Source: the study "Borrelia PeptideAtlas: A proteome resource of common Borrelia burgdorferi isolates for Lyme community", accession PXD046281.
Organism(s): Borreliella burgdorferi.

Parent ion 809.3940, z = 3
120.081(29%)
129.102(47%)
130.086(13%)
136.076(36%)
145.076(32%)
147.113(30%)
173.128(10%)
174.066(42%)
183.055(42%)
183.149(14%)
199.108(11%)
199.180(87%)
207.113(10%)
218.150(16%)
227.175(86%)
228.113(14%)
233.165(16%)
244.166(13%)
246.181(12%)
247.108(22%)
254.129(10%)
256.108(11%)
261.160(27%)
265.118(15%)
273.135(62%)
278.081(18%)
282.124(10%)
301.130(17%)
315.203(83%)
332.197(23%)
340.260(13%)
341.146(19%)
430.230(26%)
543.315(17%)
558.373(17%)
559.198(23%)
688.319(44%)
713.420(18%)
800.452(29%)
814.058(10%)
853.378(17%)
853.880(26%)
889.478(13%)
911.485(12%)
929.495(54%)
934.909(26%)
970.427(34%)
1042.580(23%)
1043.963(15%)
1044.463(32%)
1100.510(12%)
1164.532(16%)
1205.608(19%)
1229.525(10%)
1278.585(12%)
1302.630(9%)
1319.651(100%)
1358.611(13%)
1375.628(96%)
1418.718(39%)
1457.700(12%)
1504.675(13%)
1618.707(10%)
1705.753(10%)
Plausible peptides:
1) LILFAYSNEPNC(+57.02)DESDRGVVK (prob. 99%)
Formula: C105H164N28O36S
Measured neutral mass: 2425.160 Da
Residues the ladder does not order: C12-D13, E14-G18
Ions assigned:
120.081  Imm-F
129.102  y(1)-H2O
130.086  y(1)-NH3
136.076  Imm-Y
147.113  y(1)
173.128  y(3)²⁺
199.180  a(2)
227.175  b(2)
246.181  y(2)
332.197  internal-LFA
340.260  b(3)
341.146  internal-NEP
558.373  b(5)
688.319  y(12)²⁺
853.378  y(15)²⁺
853.880  y(15)²⁺ iso1
889.478  y(8)
934.909  y(16)²⁺
970.427  y(17)²⁺
1043.963  y(18)²⁺
1044.463  y(18)²⁺ iso1
1100.510  y(19)²⁺
1164.532  y(10)
1278.585  y(11)
1358.611  y(12)-NH3
1375.628  y(12)
1504.675  y(13)
1618.707  y(14)
1705.753  y(15)